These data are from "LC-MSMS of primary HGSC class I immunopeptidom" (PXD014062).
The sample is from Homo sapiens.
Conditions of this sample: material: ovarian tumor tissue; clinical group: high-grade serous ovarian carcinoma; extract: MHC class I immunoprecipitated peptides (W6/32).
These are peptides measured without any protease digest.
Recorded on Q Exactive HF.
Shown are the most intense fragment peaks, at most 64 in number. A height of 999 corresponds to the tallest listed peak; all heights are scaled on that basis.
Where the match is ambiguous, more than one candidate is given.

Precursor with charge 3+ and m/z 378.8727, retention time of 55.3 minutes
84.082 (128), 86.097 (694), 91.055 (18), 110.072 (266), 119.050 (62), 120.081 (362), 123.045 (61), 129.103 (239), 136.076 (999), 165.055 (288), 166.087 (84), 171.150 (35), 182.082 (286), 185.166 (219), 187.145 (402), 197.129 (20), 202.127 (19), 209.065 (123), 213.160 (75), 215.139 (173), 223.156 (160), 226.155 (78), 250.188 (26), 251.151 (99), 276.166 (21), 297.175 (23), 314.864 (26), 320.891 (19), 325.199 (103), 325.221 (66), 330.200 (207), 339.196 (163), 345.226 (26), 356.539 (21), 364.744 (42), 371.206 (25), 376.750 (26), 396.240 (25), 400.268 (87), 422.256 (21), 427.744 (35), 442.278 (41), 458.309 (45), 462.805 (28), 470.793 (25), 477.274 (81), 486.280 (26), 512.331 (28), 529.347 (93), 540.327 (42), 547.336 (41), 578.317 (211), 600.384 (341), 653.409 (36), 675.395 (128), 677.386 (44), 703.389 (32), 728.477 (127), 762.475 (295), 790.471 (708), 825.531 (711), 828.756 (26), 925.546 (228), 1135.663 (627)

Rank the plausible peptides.
HINGRVLYY, 0.99

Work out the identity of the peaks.
m/z 86.097: Imm-L/I
m/z 110.072: Imm-H
m/z 136.076: Imm-Y
m/z 182.082: y1
m/z 223.156: a2
m/z 251.151: b2
m/z 339.196: b6++
m/z 477.274: b8++
m/z 578.317: b5
m/z 677.386: b6
m/z 762.475: a7
m/z 790.471: b7
Apparently also in the isolation window: IVVPKAAIVAR, 3+, precursor 379.59. Ions: b2 213.160, y3 345.226, y4 458.309, y5 529.347, y6 600.384, y7 728.477, y8 825.531